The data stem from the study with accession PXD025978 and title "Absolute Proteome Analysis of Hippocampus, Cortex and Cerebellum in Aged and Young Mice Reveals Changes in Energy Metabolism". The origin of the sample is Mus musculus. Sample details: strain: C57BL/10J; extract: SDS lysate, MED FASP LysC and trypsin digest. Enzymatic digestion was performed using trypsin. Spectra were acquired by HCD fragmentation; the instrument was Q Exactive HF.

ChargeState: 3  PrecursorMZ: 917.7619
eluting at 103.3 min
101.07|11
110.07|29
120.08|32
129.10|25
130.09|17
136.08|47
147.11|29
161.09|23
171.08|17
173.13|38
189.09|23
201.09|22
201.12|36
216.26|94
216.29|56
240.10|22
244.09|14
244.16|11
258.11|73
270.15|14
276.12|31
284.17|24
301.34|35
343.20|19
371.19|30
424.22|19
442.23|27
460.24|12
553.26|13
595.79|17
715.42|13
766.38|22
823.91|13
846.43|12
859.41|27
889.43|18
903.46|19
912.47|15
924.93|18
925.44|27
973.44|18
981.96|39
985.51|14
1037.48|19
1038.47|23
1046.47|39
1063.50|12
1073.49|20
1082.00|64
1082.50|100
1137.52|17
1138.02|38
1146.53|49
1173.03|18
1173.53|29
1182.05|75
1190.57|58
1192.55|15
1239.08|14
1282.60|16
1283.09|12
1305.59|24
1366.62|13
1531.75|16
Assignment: TSSLAEAENMADLIDGYCRLQGEHK (prob. 0.99)
Modified residues: none
Formula: C114H183N33O42S2
Error: -0.0 ppm
Intensity explained: 71%
From protein: Protein-tyrosine kinase 2-beta (Ptk2b, Q9QVP9)
Species: Mus musculus
Neutral mass: 2750.264 Da
Residues the ladder does not order: T1-S2, G16-E23
Explained peaks:
mz,ion
101.07,immonium Q
110.07,immonium H
129.10,y1-H2O
130.09,y1-NH3
136.08,immonium Y
147.11,y1
161.09,a2
171.08,b2-H2O
173.13,internal SL-CO
189.09,b2
201.09,internal AE
201.12,internal SL
244.09,internal EN
258.11,b3-H2O
276.12,b3
284.17,y2
371.19,b4-H2O
442.23,b5-H2O
460.24,b5
595.79,y10(2+)
766.38,y13(2+)
823.91,y14(2+)
859.41,y15(2+)
924.93,y16(2+)
925.44,y16(2+) 13C
973.44,y17-NH3(2+)
981.96,y17(2+)
1037.48,y18-H2O(2+)
1046.47,y18(2+)
1073.49,y19-NH3(2+)
1082.00,y19(2+)
1082.50,y19(2+) 13C
1137.52,y20-H2O(2+)
1138.02,y20-NH3(2+)
1146.53,y20(2+)
1173.03,y21-H2O(2+)
1173.53,y10-NH3
1182.05,y21(2+)
1190.57,y10
1305.59,y11
1531.75,y13